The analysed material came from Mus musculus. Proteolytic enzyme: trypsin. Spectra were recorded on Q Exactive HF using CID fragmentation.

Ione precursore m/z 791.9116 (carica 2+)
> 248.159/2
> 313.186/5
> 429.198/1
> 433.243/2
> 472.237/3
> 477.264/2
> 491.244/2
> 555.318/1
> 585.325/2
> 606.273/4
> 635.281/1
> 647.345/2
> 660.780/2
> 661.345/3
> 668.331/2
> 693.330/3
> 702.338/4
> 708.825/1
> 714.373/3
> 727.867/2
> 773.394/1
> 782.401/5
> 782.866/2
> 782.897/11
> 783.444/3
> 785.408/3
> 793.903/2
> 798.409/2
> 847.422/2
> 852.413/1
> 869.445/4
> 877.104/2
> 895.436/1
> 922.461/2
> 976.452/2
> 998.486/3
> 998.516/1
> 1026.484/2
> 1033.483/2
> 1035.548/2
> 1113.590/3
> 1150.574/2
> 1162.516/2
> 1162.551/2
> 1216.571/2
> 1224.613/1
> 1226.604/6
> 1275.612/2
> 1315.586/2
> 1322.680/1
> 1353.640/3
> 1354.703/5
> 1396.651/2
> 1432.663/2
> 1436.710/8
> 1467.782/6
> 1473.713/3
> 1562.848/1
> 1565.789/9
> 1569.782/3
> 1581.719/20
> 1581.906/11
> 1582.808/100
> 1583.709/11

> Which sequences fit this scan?
DLKDLEAHIDTANK, secure, 99%

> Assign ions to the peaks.
433.243	y4
661.345	y6
798.409	y7
869.445	y8
998.486	y9
1226.604	y11
1354.703	y12
1467.782	y13
472.237	b4
585.325	b5
714.373	b6
785.408	b7
922.461	b8
1035.548	b9
1150.574	b10
1322.680	b12
1436.710	b13
852.413	y8-NH3
491.244	y9-NH3^2
782.897	parent-H2O^2
1582.808	parent
429.198	int DLEA